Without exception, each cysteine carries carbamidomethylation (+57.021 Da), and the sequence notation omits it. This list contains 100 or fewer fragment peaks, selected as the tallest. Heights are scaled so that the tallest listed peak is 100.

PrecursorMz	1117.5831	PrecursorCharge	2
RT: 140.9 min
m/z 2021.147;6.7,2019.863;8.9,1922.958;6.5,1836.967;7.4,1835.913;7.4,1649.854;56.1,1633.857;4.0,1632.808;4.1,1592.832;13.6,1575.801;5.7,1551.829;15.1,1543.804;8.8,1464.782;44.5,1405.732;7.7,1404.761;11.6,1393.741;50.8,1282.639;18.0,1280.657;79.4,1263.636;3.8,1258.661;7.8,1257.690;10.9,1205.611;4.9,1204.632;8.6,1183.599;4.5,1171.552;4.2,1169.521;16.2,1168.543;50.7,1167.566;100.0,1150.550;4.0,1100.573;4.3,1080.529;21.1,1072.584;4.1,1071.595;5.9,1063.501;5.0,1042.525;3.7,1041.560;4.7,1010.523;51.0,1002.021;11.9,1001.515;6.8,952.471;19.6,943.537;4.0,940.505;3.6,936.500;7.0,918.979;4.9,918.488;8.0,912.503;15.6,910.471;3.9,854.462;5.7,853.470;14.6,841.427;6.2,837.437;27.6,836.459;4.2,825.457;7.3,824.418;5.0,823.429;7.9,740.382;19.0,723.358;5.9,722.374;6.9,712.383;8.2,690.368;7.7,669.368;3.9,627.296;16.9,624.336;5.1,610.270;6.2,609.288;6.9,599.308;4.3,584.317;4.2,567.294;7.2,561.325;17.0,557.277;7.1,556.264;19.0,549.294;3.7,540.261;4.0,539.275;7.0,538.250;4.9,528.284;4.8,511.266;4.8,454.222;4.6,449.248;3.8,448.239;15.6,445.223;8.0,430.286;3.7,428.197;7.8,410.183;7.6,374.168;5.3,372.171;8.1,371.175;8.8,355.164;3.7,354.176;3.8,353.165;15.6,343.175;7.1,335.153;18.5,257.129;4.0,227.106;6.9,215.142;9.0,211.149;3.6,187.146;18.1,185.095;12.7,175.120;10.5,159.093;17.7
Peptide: TLPSWGQALLSQDFELLCR
Estimated confidence: 0.99
Could also be: none in contention
Modifications: only the fixed ones | Calculated monoisotopic mass: 2233.1201 Da | Mass error: +14.1 ppm | Intensity explained: 59% | Bonds covered: 17 of 18 | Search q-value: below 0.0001 | Neutral mass: 2233.152 Da
Explained peaks:
159.09: Imm-W
175.12: y1
187.15: a2
215.14: b2
257.13: int. GQA
335.15: y2
353.17: int. PSW-H2O
371.18: int. PSW
372.17: int. WGQ
428.20: int. PSWG
448.24: y3
561.33: y4
567.29: b5-H2O
627.30: int. PSWGQA
690.37: y5
823.43: b8-H2O
837.44: y6
841.43: b8
936.50: b9-H2O
952.47: y7
1001.52: y17-H2O^2
1002.02: y17-H2O^2 M+1
1010.52: y17^2
1063.50: y8-NH3
1080.53: y8
1150.55: y9-NH3
1167.57: y9
1263.64: y10-NH3
1280.66: y10
1393.74: y11
1464.78: y12
1575.80: y13-NH3
1592.83: y13
1632.81: y14-NH3
1649.85: y14
1835.91: y15
1922.96: y16

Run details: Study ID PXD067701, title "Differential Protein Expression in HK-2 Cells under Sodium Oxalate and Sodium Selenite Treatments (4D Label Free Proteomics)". Taxon: Homo sapiens. Conditions of this sample: strain: HK-2; material: cells; treatment: sodium oxalate. Digestion enzyme: trypsin. Fragmentation: HCD; instrument: Q Exactive.